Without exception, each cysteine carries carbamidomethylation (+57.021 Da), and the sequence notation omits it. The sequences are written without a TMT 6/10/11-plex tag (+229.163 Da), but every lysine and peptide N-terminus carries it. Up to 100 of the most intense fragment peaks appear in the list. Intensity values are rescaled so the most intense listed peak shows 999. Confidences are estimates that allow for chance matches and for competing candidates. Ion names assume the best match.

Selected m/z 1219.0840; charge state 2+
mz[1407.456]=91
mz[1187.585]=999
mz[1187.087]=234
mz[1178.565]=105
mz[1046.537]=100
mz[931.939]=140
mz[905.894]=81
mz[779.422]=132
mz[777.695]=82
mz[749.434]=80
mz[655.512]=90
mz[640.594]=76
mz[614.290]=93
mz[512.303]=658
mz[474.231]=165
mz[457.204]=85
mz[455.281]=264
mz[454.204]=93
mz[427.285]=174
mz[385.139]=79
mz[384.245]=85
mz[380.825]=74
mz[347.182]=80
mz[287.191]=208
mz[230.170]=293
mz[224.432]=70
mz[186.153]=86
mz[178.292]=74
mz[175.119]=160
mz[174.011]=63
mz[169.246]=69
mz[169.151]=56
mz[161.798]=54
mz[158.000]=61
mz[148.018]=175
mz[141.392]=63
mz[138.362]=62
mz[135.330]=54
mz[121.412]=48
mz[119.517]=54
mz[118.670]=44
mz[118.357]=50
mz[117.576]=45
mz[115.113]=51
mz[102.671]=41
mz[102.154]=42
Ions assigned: 175.12 y1 +R; 474.23 y4 +P[Oxidation]GE; 287.19 b1 +G; 384.25 b2 +P; 455.28 b3 +A; 512.30 b4 +G; 779.42 b7 +PP[Oxidation]G; 1046.54 b10 +PP[Oxidation]G; 457.20 y4-NH3; 614.29 y6-CH4SO; 427.29 a3; 1187.09 precursor-CH4SO 2+; 230.17 intact tag
Putative peptide: GPAGPP[Oxidation]GPP[Oxidation]GASGSP[Oxidation]GLQGM[Oxidation]P[Oxidation]GER
Certainty: very low

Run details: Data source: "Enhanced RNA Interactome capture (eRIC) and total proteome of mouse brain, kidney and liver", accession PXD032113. The origin of the sample is Mus musculus. Ex vivo enhanced RNA interactome capture (eRIC) was used to define the RNA-bound proteomes of mouse brain, kidney and liver, comparing UV-crosslinked organ cryosections with non-crosslinked controls and with the total proteome input. Enzymatic digestion was performed using trypsin. Instrument of acquisition: Orbitrap Fusion Lumos.